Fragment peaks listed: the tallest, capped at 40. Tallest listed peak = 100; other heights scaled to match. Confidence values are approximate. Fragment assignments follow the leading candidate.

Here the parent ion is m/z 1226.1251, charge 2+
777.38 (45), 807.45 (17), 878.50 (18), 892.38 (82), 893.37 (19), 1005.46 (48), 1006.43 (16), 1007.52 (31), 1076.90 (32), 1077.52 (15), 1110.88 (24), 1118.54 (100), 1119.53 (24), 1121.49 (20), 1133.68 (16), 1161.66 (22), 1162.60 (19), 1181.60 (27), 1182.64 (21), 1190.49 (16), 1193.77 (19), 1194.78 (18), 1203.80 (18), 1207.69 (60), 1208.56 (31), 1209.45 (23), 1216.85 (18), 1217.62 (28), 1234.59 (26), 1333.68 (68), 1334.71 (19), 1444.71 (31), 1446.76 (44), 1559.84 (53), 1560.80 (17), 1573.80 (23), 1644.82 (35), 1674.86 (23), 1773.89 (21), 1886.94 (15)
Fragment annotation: 777.38 is y6 | 892.38 is y7 | 1005.46 is y8 | 1118.54 is y9 | 1217.62 is y10 | 1444.71 is y12 | 1573.80 is y13 | 1644.82 is y14 | 1773.89 is y15 | 1886.94 is y16 | 1076.90 is y18++ | 1133.68 is y19++ | 807.45 is b7 | 878.50 is b8 | 1007.52 is b9 | 1121.49 is b10 | 1234.59 is b11 | 1333.68 is b12 | 1446.76 is b13 | 1559.84 is b14 | 1674.86 is b15 | 893.37 is y7 13C | 1006.43 is y8 13C | 1119.53 is y9 13C | 1334.71 is b12 13C | 1560.80 is b14 13C
First choice: NAIHELEAENLVLIDQLSNC[Carbamidomethyl]R - confident
Modified residues: carbamidomethylation on C20; Elemental formula: C103H171N31O36S; Explained intensity: 72%; Backbone bonds with an ion: 13 of 20; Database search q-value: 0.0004; Order taken from the database: N1-A2, H4-E5, Q16-R21

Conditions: Data were collected with CID fragmentation on Orbitrap Fusion ETD. Expect fragment mass errors of up to 0.5 m/z. No biological sample was used; the peptides were synthesised.